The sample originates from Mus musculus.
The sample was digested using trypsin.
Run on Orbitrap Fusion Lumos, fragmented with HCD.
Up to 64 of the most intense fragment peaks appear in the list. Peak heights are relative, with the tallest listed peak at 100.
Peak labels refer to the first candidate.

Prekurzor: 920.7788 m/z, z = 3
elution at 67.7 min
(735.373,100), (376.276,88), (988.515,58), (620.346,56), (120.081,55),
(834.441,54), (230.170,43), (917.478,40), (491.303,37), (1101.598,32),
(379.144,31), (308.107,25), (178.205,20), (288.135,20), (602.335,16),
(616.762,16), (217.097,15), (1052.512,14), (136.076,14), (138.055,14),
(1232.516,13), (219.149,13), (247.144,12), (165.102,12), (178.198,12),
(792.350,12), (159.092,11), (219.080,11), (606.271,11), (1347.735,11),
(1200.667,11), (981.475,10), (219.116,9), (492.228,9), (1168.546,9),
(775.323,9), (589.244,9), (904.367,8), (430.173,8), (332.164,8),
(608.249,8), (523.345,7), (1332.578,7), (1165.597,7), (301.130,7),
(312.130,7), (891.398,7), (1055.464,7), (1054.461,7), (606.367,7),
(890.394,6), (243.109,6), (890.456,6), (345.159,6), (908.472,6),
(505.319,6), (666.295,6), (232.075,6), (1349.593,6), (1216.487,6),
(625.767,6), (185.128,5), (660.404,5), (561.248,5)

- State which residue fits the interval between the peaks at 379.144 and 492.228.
  Difference 113.084, in line with leucine or isoleucine (L/I) (residue mass 113.084).

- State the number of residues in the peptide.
  The peptide has 21 residues.

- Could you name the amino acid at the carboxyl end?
  K = lysine.

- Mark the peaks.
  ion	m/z
F immonium	120.081
W immonium	159.092
internal-AL	185.128
internal-AM(+15.99)	219.080
internal-VF-CO	219.149
cleaved tag	230.170
internal-C(+57.02)A	232.075
internal-NQ	243.109
internal-VF	247.144
internal-NW	301.130
b2	308.107
internal-LAM(+15.99)	332.164
internal-C(+57.02)AL	345.159
y1	376.276
b3	379.144
internal-NWE	430.173
y2	491.303
b4	492.228
b5-NH3	589.244
y3-H2O	602.335
b5	606.271
y3	620.346
y4	735.373
b6-NH3	775.323
b6	792.350
y5	834.441
b7-NH3	904.367
y6-CH4SO	917.478
y6	981.475
y7-CH4SO	988.515
y7	1052.512
y8-CH4SO	1101.598
y8	1165.597
y9-CH4SO	1200.667
b10-H2O	1232.516
b11-NH3	1332.578
y10-CH4SO	1347.735
b11	1349.593

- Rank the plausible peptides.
  FC(+57.02)ALNWENQSVFVLAM(+15.99)VDEDK(+229.16) (prob. 99%)

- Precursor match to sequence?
  From the calculated m/z, 920.7785, an error of +0.3 ppm follows.

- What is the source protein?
  Regucalcin (Rgn, Q64374), residues 77 to 97.